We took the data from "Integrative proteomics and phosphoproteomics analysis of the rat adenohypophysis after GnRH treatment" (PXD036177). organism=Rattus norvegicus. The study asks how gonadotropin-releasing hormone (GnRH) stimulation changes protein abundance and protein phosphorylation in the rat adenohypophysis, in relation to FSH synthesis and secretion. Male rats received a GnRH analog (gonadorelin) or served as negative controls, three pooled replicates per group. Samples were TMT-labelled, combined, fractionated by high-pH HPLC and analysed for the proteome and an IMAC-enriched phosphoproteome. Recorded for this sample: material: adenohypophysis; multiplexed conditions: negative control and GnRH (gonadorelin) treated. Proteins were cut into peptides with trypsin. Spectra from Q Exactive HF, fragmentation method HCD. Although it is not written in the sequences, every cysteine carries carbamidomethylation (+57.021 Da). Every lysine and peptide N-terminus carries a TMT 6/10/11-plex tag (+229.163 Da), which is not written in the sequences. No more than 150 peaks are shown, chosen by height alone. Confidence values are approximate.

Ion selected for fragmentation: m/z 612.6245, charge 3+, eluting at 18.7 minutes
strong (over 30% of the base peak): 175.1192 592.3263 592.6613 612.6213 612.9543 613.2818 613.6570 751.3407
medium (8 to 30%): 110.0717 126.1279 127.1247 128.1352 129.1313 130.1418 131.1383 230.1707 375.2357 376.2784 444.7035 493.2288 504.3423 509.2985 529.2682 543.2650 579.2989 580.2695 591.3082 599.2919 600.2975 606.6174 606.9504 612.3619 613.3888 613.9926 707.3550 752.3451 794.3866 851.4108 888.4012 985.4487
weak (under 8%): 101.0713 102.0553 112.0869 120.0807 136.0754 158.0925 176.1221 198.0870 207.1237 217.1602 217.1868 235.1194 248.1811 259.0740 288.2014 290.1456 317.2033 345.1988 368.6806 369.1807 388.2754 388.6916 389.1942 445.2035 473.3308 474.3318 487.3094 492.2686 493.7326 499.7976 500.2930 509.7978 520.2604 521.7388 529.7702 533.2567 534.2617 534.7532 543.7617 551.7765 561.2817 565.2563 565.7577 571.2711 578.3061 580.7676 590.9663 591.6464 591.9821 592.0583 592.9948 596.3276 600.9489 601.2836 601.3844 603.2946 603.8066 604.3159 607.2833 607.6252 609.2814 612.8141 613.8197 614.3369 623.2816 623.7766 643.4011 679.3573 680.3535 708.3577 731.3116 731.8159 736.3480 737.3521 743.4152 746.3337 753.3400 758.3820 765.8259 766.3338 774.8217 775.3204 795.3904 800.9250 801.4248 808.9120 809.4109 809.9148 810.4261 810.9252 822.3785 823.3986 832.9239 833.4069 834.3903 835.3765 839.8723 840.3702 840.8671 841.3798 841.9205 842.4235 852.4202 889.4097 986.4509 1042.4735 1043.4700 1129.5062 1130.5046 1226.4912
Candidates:
- DFSQSGPHCSESIR | almost certain, 99%
Modified residues: only the fixed ones
Elemental formula: C73[13C]4H119N22[15N]O27S
Precursor mass error: +2.5 ppm
Intensity explained: 54%
Bond coverage: 12 of 13
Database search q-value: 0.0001
Source protein: Lysosomal Pro-X carboxypeptidase (Prcp, D4AA31)
Measured neutral mass: 1834.852 Da
Order taken from the database: S10-E11
Peak labels: 101.0713 -> imm. Q, 102.0553 -> imm. E, 110.0717 -> imm. H, 112.0869 -> imm. R-NH3, 120.0807 -> imm. F, 126.1279 -> reporter, 127.1247 -> reporter, 128.1352 -> reporter, 129.1313 -> reporter, 130.1418 -> reporter, 131.1383 -> reporter, 158.0925 -> y1-NH3, 175.1192 -> y1, 176.1221 -> y1 M+1, 207.1237 -> internal PH-CO, 230.1707 -> intact tag, 235.1194 -> internal PH, 288.2014 -> y2, 317.2033 -> a1, 345.1988 -> b1, 375.2357 -> y3, 444.7035 -> y7++, 445.2035 -> y7++ M+1, 492.2686 -> b2, 493.2288 -> y8++, 493.7326 -> y8++ M+1, 521.7388 -> y9++, 534.7532 -> b8-NH3++, 543.2650 -> b8++, 543.7617 -> b8++ M+1, 561.2817 -> b3-H2O, 565.2563 -> y10++, 565.7577 -> y10++ M+1, 579.2989 -> b3, 591.3082 -> y5, 606.6174 -> precursor-H2O+++, 606.9504 -> precursor-H2O+++ M+1, 607.2833 -> precursor-H2O+++ M+2, 612.6213 -> precursor+++, 612.9543 -> precursor+++ M+1, 623.2816 -> b9++, 679.3573 -> a4, 707.3550 -> b4, 708.3577 -> b4 M+1, 731.3116 -> b11++, 731.8159 -> b11++ M+1, 746.3337 -> y13++, 751.3407 -> y6, 752.3451 -> y6 M+1, 765.8259 -> b12-H2O++, 766.3338 -> b12-H2O++ M+1, 774.8217 -> b12++, 775.3204 -> b12++ M+1, 794.3866 -> b5, 795.3904 -> b5 M+1, 822.3785 -> b13-H2O++, 833.4069 -> b6-H2O, 834.3903 -> b6-NH3, 851.4108 -> b6, 852.4202 -> b6 M+1, 888.4012 -> y7, 889.4097 -> y7 M+1, 985.4487 -> y8, 986.4509 -> y8 M+1, 1042.4735 -> y9, 1043.4700 -> y9 M+1, 1129.5062 -> y10, 1130.5046 -> y10 M+1